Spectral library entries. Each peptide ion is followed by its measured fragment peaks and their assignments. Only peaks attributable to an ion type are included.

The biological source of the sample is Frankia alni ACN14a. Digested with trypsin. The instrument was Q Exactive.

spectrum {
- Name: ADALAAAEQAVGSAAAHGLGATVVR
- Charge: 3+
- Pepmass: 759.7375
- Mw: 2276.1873
        MZ     height        Ion
  157.1338         11 internal AL-28
  171.1129          6 internal AV
  175.1191         18         y1
  185.1286         19 internal AL
  187.0715         23         b2
  200.1030          6 internal QA
  201.0874          7 internal AE
  214.1184          6 internal AAA
  230.1137          9         a3
  240.0978          8      b3-18
  256.1655         14 internal ALA
  258.1085        100         b3
  300.1552         12 internal DAL
  301.1530          6 internal SAAA
  311.1349          9 internal AEQ-18
  327.2033          6 internal ALAA
  329.1453         39 internal AEQ
  343.1977         14         a4
  353.1805          9      b4-18
  371.1927         27         b4
  400.1820         24 internal AAEQ
  414.2371         12         a5
  424.2199         10      b5-18
  442.2303         24         b5
  455.2674          9     y9(2+)
  513.2670         16         b6
  602.3622         18         y6
  605.3411          7    y13(2+)
  633.8503         28    y14(2+)
  683.3841         23    y15(2+)
  715.4510          7         y7
  718.9023         28    y16(2+)
  772.4683         46         y8
  773.9244          7 y17-18(2+)
  774.4207         20 y17-17(2+)
  782.9325         15    y17(2+)
  838.4464         10 y18-18(2+)
  847.4534         21    y18(2+)
  882.9702         30    y19(2+)
  909.5261         46         y9
  918.4900         35    y20(2+)
  954.0110         28    y21(2+)
  980.5663         31        y10
 1051.6034         28        y11
 1122.6399         19        y12
 1209.6707         15        y13
 1266.6932         74        y14
 1365.7579         24        y15
 1436.8027         14        y16
}
Est. probability: 0.99

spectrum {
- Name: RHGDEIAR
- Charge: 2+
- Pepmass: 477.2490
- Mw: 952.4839
        MZ     height        Ion
  110.0720         19      imm H
  112.0873         14   imm R-17
  157.1085         28      y1-18
  175.1191        100         y1
  359.2403         15         y3
  399.2021         46     y7(2+)
  466.2161         45         b4
  468.7354         97 parent-17(2+)
  488.2845         17         y4
  595.2607         22         b5
  660.3298         20         y6
  797.3906         22         y7
}
Est. probability: 0.99

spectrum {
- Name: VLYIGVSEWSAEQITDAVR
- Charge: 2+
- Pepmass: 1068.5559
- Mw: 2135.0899
        MZ     height        Ion
  159.0914          3      imm W
  171.1127          3 internal IG
  175.1192         22         y1
  185.1650         21         a2
  213.1598         56         b2
  249.1598         24 internal LY-28
  270.1809         11 internal IGV
  274.1873          6         y2
  277.1547         19 internal LY
  334.1760         16 internal YIG
  345.2244         40         y3
  376.2231         58         b3
  433.2450         23 internal YIGV
  447.2608          7 internal LYIG
  460.2506         13         y4
  461.3133          6         a4
  489.3094          4         b4
  518.3346         11         a5
  546.3295         17         b5
  561.3004         26         y5
  617.4045          5         a6
  645.4036          8         b6
  674.3853         15         y6
  785.4218          5      y7-17
  802.4434         21         y7
  861.4764          3         b8
  931.4858         26         y8
 1002.5228         35         y9
 1089.5546         72        y10
 1257.6279          3     y11-18
 1258.6138          4     y11-17
 1275.6343         67        y11
 1386.6699          5     y12-18
 1404.6776         30        y12
 1473.7046          6     y13-18
 1491.7104        100        y13
 1590.7809         20        y14
 1629.7964          5     y15-18
 1647.7996         75        y15
 1760.8910         13        y16
 1923.9607          4        y17
}
Est. probability: 0.99

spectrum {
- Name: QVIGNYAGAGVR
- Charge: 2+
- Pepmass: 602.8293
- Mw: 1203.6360
        MZ     height        Ion
   84.0451          6   imm Q-17
   86.0971         52    imm L/I
  101.0713         12         a1
  136.0758          5      imm Y
  158.0925          4      y1-17
  175.1190         31         y1
  200.1394         91         a2
  210.1239         38      b2-18
  211.1074          7      b2-17
  228.1343         46         b2
  285.1560         14 internal IGN
  323.2087          9      b3-18
  324.1895          8      b3-17
  331.2087          8         y3
  341.2188          5         b3
  402.2460          5         y4
  459.2671         34         y5
  530.3051         39         y6
  593.8196         45 parent-18(2+)
  658.3185          8      b6-17
  693.3674         27         y7
  807.4098         20         y8
  847.4063         16      y9-17
  864.4323         88         y9
  960.4908          6     y10-17
  977.5166        100        y10
 1076.5942          5        y11
}
Est. probability: 0.90